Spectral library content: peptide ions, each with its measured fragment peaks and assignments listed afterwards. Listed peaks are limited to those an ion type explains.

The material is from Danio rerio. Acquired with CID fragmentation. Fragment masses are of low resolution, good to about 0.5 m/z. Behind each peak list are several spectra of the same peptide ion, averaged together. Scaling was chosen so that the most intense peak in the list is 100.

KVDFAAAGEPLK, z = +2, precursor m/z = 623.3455
#1 {326.20, 15} "b3-NH3"
#2 {343.20, 28} "b3"
#3 {357.20, 63} "y3"
#4 {543.20, 38} "y5"
#5 {685.40, 59} "y7"
#6 {703.40, 19} "b7"
#7 {756.40, 44} "y8"
#8 {872.40, 15} "b9-NH3"
#9 {889.40, 50} "b9"
#10 {890.40, 28} "b9+i"
#11 {903.60, 68} "y9"
#12 {904.60, 44} "y9+i"
#13 {1018.60, 100} "y10"
#14 {1019.40, 43} "y10+i"
#15 {1099.60, 16} "b11"
#16 {1100.60, 19} "y11-NH3"
#17 {1117.60, 62} "y11"
#18 {1118.60, 44} "y11+i"
Conf.: 99%

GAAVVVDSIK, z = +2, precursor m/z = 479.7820
#1 {271.00, 22} "a4"
#2 {299.20, 32} "b4"
#3 {321.80, 8} "y6-H2O(2+)"
#4 {347.20, 12} "y3"
#5 {398.20, 35} "b5"
#6 {399.20, 10} "b5+i"
#7 {415.80, 14} "y8(2+)"
#8 {462.20, 19} "y4"
#9 {463.20, 7} "y4+i"
#10 {470.80, 46} "precursor-H2O(2+)"
#11 {497.40, 15} "b6"
#12 {561.40, 50} "y5"
#13 {562.40, 17} "y5+i"
#14 {612.40, 10} "b7"
#15 {660.40, 100} "y6"
#16 {661.40, 34} "y6+i"
#17 {699.20, 7} "b8"
#18 {759.40, 15} "y7"
#19 {830.40, 11} "y8"
Conf.: 99%